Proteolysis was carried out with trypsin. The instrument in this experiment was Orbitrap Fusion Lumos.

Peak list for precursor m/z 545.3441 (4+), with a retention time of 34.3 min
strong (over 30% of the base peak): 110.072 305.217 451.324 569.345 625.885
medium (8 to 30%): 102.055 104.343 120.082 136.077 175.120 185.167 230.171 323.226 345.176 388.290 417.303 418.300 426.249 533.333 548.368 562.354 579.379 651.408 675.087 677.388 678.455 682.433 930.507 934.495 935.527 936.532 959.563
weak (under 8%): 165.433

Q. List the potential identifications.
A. (tmtpro)-LDGDK(tmtpro)LIHVQK(tmtpro)
Confidence: high, 99%

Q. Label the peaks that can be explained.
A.
y1 +K(tmtpro)	451.324
y2 +Q	579.379
y3 +V	678.455
b1 +(tmtpro)-L	418.300
b2 +D	533.333
b5++ +GDK(tmtpro)	569.345
b6++ +L	625.885
b7++ +I	682.433
a3	562.354
immonium H	110.072
cleaved tag	305.217

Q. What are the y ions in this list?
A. y1, y2 and y3.